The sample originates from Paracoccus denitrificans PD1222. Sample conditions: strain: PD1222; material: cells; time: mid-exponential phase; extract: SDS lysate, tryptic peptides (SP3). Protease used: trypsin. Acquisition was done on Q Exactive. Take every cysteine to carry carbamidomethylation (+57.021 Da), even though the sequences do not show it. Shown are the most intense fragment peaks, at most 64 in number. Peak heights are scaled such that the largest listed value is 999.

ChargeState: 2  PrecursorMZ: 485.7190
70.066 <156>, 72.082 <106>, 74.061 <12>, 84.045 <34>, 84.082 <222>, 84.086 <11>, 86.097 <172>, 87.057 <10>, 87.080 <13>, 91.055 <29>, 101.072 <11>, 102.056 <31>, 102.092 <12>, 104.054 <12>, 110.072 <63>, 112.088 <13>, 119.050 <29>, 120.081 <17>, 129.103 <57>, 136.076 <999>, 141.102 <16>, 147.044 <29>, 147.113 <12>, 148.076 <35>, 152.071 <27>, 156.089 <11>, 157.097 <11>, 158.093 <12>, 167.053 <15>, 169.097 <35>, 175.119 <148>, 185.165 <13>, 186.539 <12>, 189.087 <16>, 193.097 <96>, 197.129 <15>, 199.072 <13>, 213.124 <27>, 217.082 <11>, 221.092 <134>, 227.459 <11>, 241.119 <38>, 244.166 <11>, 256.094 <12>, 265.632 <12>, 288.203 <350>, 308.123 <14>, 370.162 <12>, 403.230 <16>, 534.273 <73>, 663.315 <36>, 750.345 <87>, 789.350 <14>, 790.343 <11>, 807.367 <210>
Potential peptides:
#1 YGSEMDIR - 0.99
Precursor error: +0.9 ppm | Protein match: Transcription termination/antitermination protein NusA (nusA, A1B585)
Peaks accounted for:
175.119  y1+
288.203  y2+
403.230  y3+
534.273  y4+
663.315  y5+
750.345  y6+
807.367  y7+
221.092  b2+
308.123  b3+
158.093  y1-NH3+
789.350  y7-H2O+
790.343  y7-NH3+
193.097  a2+
189.087  internal SE-CO
199.072  internal SE-H2O
217.082  internal SE
84.045  immonium E-H2O
86.097  immonium L/I
102.056  immonium E
104.054  immonium M
112.088  immonium R-NH3
136.076  immonium Y